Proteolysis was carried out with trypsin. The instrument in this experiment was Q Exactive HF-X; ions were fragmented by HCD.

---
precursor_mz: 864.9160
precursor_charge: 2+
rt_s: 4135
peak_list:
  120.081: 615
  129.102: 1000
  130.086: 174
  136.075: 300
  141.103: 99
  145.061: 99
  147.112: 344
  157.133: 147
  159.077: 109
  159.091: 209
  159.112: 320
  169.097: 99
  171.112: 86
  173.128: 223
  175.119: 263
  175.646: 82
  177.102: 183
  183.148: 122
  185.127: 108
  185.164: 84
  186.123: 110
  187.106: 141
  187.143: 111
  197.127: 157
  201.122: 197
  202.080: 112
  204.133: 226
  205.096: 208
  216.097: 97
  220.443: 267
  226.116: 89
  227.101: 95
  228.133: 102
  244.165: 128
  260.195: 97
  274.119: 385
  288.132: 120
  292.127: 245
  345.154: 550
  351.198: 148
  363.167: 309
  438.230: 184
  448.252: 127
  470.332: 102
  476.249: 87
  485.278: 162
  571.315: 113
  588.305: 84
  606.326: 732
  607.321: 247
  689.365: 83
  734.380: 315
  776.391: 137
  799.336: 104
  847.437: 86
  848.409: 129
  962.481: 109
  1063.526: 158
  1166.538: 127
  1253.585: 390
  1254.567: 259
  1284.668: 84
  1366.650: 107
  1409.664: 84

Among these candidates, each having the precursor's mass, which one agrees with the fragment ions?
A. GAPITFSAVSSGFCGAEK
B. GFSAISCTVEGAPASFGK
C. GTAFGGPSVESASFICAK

B: GFSAISCTVEGAPASFGK. Matched ions (b and y): 2 for A, 15 for B and 2 for C.

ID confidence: confident
Fragment assignments: [(120.081, "imm(F)"), (129.102, "y1-H2O"), (130.086, "y1-NH3"), (141.103, "internal AP-CO"), (147.112, "y1"), (157.133, "internal AI-CO"), (159.077, "internal SA"), (169.097, "internal AP"), (173.128, "internal IS-CO"), (177.102, "a2"), (185.127, "internal AI"), (186.123, "y2-H2O"), (187.106, "y2-NH3"), (201.122, "internal IS"), (204.133, "y2"), (205.096, "b2"), (226.116, "internal GAP"), (274.119, "b3-H2O"), (292.127, "b3"), (345.154, "b4-H2O"), (351.198, "y3"), (363.167, "b4"), (438.230, "y4"), (448.252, "a5"), (476.249, "b5"), (588.305, "y6-H2O"), (606.326, "y6"), (734.380, "y8"), (848.409, "b9-H2O"), (962.481, "y10"), (1063.526, "y11"), (1166.538, "y12"), (1253.585, "y13"), (1366.650, "y14")]